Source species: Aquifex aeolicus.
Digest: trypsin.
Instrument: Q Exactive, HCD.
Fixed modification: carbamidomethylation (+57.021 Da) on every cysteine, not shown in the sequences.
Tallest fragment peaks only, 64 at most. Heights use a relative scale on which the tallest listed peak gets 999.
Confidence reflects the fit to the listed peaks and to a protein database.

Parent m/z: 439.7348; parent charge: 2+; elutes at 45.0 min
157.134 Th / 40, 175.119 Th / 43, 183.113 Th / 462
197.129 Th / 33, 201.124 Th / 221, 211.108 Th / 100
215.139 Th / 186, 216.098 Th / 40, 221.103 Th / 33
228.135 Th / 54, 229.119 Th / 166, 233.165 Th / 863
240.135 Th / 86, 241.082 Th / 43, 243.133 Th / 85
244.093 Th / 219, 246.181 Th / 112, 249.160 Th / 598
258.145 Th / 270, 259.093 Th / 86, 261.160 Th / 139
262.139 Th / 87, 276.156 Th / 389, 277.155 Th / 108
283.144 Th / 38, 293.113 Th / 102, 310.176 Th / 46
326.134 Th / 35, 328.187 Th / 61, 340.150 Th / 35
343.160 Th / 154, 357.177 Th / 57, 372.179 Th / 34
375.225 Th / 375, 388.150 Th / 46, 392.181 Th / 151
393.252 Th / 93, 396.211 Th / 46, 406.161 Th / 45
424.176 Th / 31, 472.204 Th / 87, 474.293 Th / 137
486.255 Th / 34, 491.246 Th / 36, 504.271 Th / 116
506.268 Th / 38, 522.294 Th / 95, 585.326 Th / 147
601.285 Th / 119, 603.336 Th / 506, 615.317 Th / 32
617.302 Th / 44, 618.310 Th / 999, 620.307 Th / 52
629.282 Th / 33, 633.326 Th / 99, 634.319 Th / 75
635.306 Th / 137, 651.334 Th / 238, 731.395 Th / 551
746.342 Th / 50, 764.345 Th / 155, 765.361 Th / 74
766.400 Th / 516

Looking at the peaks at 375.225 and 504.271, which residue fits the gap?
Observed difference: 129.046. Matching residue: glutamate (E). Residue mass: 129.043.

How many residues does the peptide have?
A total of 7 residues.

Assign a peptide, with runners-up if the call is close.
FLNEVEK
Confidence: 99%

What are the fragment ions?
276.156: y2
375.225: y3
504.271: y4
618.310: y5
731.395: y6
261.160: b2
258.145: y2-H2O
486.255: y4-H2O
601.285: y5-NH3
233.165: a2
343.160: int. NEV
357.177: int. LNE
472.204: int. NEVE

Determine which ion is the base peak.
The peak at m/z 618.310 is assigned to y5, which represents the last 5 residues (NEVEK), charge 1+.

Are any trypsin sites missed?
Zero.

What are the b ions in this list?
b2.

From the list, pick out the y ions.
y2, y3, y4, y5 and y6.